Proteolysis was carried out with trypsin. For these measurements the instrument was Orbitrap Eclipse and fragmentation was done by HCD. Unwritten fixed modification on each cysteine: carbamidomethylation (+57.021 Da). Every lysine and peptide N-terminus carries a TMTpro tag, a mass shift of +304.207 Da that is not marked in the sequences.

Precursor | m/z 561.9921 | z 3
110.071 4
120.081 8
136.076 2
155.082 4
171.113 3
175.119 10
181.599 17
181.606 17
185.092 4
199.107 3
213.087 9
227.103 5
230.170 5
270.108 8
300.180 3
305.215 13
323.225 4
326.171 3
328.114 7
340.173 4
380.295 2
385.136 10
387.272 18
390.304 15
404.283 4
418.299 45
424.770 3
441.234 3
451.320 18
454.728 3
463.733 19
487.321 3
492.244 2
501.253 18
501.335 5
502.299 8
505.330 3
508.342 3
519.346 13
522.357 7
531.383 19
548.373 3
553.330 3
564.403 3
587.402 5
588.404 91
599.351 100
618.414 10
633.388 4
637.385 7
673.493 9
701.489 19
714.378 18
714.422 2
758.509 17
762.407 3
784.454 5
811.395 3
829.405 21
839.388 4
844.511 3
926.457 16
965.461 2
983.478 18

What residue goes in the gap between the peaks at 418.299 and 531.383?
Gap 113.084: leucine or isoleucine (L/I), residue mass 113.084.

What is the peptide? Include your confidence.
ILGIGPDDPDLVR - very high

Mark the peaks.
internal GP at 155.082, internal LG at 171.113, y(1) at 175.119, internal PD-CO at 185.092, internal PD at 213.087, internal GPD at 270.108, y(5)++ at 300.180, intact tag at 305.215, internal PDL at 326.171, internal PDD at 328.114, internal GPDD at 385.136, y(3) at 387.272, a(1) at 390.304, b(1) at 418.299, y(8)-H2O++ at 454.728, y(8)++ at 463.733, y(9)++ at 492.244, y(4) at 502.299, b(2) at 531.383, b(3) at 588.404, y(5) at 599.351, a(4) at 673.493, b(4) at 701.489, y(6) at 714.378, b(5) at 758.509, y(7)-H2O at 811.395, y(7) at 829.405, y(8) at 926.457, y(9)-H2O at 965.461, y(9) at 983.478